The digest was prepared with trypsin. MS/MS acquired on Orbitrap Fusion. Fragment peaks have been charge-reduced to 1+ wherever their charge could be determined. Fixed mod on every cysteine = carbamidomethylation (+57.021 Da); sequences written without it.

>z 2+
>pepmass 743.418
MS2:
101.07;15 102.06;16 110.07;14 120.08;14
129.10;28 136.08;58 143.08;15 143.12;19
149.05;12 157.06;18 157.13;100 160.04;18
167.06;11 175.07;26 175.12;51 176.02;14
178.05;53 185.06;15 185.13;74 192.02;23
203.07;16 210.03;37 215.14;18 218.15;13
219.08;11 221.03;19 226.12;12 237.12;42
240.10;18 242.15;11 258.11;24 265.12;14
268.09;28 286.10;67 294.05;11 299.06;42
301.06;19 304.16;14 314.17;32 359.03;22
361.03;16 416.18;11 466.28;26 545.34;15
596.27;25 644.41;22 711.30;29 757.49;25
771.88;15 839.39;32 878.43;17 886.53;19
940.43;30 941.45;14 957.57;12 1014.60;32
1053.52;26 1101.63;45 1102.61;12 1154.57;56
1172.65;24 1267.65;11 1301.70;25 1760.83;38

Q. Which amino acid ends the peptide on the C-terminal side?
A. R, that is, arginine.

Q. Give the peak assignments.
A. E immonium at 102.06, a2 at 157.13, y1 at 175.12, b2 at 185.13, int. GAE-H2O at 240.10, int. GAE at 258.11, b3 at 314.17, y5 at 545.34, y6 at 644.41, y7 at 757.49, y8 at 886.53, y9 at 957.57, y10 at 1014.60, y11 at 1101.63, y12 at 1172.65, y13 at 1301.70

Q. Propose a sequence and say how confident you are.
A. AIEASGAEIVTVAVR
ID confidence: high, 99%